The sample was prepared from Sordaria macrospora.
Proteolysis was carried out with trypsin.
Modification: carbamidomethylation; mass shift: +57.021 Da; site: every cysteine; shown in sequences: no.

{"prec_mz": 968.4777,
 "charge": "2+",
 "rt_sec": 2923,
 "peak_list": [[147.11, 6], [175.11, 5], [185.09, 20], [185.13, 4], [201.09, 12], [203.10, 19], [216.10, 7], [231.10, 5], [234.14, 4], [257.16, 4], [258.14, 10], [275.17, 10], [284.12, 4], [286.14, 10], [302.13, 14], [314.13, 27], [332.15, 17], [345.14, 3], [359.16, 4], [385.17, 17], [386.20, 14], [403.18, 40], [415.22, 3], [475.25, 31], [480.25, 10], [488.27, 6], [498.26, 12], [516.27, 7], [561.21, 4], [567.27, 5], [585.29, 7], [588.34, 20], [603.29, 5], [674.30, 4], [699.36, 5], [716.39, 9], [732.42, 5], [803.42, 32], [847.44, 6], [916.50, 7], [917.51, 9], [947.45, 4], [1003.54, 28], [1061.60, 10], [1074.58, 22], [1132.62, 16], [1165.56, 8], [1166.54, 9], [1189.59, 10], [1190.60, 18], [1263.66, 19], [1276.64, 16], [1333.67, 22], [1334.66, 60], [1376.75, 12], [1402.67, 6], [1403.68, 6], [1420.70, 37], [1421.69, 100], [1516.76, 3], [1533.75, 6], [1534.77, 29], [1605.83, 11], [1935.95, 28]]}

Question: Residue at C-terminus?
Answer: K, that is, lysine.

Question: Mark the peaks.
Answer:
* 147.11 = y1+ +K
* 275.17 = y2+ +Q
* 475.25 = y4+ +AE
* 588.34 = y5+ +L
* 716.39 = y6+ +Q
* 803.42 = y7+ +S
* 916.50 = y8+ +L
* 1003.54 = y9+ +S
* 1074.58 = y10+ +A
* 1276.64 = y12+ +SD
* 1420.70 = y14+ +SG
* 203.10 = b2+ +TT
* 332.15 = b3+ +E
* 403.18 = b4+ +A
* 516.27 = b5+ +L
* 603.29 = b6+ +S
* 257.16 = y2-H2O+
* 258.14 = y2-NH3+
* 386.20 = y3-H2O+
* 699.36 = y6-NH3+
* 1402.67 = y14-H2O+
* 1403.68 = y14-NH3+
* 1516.76 = y15-NH3+
* 185.09 = b2-H2O+
* 314.13 = b3-H2O+
* 385.17 = b4-H2O+
* 498.26 = b5-H2O+
* 585.29 = b6-H2O+
* 175.11 = a2+
* 1935.95 = prec+
* 185.13 = int(AL)
* 201.09 = int(EA)
* 231.10 = int(TE)
* 284.12 = int(TEA-H2O)
* 302.13 = int(TEA)
* 415.22 = int(TEAL)

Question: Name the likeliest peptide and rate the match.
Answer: TTEALSGSDASLSQLAEQK
Reliability: near certain
Likely also present: TNESEIMATIDKEGAISK (2+, m/z 968.98): b2+ 216.10, y2+ 234.14, b3+ 345.14, b5+ 561.21, b6+ 674.30, y7+ 732.42, y11+ 1132.62, y12+ 1263.66, y13+ 1376.75